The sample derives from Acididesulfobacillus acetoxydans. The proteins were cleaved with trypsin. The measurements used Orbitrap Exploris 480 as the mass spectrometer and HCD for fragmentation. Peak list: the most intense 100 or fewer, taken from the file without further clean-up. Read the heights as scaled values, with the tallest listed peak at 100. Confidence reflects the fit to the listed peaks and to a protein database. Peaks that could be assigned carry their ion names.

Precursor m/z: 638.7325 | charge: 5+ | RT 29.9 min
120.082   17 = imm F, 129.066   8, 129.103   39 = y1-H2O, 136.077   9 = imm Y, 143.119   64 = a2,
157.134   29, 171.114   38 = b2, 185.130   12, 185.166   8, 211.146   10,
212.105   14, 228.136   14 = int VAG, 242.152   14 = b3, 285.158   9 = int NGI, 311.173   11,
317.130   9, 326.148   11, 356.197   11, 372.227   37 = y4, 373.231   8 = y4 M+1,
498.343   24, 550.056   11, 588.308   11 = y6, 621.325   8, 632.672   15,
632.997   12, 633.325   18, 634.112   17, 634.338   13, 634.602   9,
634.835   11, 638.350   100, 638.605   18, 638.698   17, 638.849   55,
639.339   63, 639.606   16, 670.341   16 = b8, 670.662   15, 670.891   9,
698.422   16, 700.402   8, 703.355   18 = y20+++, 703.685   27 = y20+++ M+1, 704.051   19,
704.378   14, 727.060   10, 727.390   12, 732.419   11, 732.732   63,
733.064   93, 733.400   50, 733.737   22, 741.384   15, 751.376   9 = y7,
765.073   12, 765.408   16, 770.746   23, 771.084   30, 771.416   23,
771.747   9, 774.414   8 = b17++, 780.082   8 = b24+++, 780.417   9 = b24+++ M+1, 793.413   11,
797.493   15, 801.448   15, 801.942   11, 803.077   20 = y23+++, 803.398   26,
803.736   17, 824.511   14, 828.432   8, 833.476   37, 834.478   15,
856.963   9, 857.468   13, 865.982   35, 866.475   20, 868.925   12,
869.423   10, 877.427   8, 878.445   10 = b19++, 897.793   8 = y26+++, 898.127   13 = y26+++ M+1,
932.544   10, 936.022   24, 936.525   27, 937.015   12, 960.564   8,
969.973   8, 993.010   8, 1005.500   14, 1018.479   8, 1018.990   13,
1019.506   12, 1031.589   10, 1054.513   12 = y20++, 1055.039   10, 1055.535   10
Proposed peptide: AVATGVNGIDAIVAGHTHALFGQHTYTDPAGK
Estimated probability: 0.99
Other candidates: none close
Modifications: none
Chemical formula: C141H217N41O44
Explained intensity: 22%
Backbone bonds with an ion: 12 of 31
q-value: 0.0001
Protein: Bacterial capsule synthesis protein PGA_cap YfkN (DEACI_0585, A0A8S0WNU7)
Protein's organism: Acididesulfobacillus acetoxydans
Neutral mass: 3188.626 Da